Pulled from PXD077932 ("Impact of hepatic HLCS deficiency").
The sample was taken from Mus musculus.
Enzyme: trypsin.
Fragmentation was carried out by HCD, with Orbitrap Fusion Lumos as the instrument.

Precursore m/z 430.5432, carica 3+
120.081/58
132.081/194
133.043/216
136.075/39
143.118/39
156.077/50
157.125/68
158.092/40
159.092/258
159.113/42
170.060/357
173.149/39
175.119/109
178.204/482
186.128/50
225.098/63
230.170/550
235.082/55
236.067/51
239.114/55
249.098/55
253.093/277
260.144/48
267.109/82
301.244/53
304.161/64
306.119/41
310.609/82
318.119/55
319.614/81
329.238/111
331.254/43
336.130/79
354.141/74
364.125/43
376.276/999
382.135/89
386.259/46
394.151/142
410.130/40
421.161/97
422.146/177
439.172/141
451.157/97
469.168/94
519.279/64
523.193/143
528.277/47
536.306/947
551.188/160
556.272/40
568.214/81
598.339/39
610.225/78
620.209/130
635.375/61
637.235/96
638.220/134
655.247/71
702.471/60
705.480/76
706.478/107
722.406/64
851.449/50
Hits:
#1 WDHESVC[Carbamidomethyl]K[TMT6plex], 99%
Modified residues: carbamidomethylation on C7 and a TMT 6/10/11-plex tag on K8
Share of listed intensity explained: 49%
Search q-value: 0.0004
From protein: Luc7-like protein 3 (Luc7l3, Q5SUF2)
Protein positions: 29-36
Species: Mus musculus
Measured neutral mass: 1288.608 Da
Fragment annotation: 376.276 [y1], 536.306 [y2], 635.375 [y3], 722.406 [y4], 851.449 [y5], 439.172 [b3], 568.214 [b4], 655.247 [b5], 519.279 [y2-NH3], 260.144 [y2-NH3 2+], 421.161 [b3-H2O], 637.235 [b5-H2O], 336.130 [internal HES-H2O], 354.141 [internal HES], 364.125 [internal DHE-H2O], 382.135 [internal DHE], 469.168 [internal DHES], 133.043 [Imm-C(cam)], 159.092 [Imm-W], 230.170 [whole tag]